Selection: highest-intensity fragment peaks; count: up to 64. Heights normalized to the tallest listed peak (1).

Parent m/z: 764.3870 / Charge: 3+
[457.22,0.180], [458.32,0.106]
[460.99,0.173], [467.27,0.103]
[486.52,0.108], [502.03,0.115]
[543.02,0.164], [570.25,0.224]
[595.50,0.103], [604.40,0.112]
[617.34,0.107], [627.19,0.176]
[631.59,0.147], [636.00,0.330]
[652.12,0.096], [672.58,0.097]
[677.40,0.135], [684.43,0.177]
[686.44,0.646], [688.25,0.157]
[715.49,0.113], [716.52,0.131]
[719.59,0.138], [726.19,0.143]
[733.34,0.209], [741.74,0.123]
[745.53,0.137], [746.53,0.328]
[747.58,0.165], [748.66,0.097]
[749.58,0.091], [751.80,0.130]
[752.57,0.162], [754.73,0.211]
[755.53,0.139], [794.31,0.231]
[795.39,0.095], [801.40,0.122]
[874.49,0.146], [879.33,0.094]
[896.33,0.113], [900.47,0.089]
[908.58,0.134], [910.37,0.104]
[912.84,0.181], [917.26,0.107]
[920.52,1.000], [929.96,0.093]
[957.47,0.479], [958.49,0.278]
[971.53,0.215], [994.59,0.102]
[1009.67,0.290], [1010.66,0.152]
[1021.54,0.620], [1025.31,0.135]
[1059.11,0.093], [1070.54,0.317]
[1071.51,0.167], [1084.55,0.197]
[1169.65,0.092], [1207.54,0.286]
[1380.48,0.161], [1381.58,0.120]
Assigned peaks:
  467.27 y3
  920.52 y7
  460.99 y7²⁺
  1021.54 y8
  1207.54 y9
  604.40 y9²⁺
  801.40 b7
  900.47 b8
  971.53 b9
  486.52 b9²⁺
  1084.55 b10
  543.02 b10²⁺
  636.00 b11²⁺
  994.59 b17²⁺
  1059.11 b18²⁺
  677.40 y5-NH3 or b12-H2O²⁺
  686.44 b6 or b12²⁺
Top candidate: TEKVPMDVAIWTPEQVYER [99%]
Mods: none
Calculated mass: 2290.1304 Da
Intensity explained: 38%
Cleavages seen: 9 of 18
Neutral mass: 2290.139 Da
Stretches of unproven order: T1-D7, P13-V16

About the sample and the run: This sample is of Magallana gigas origin. The sample: material: gill mitochondria. The proteins had been digested by trypsin. Fragmentation method: CID. Fragment tolerance: 0.5 m/z.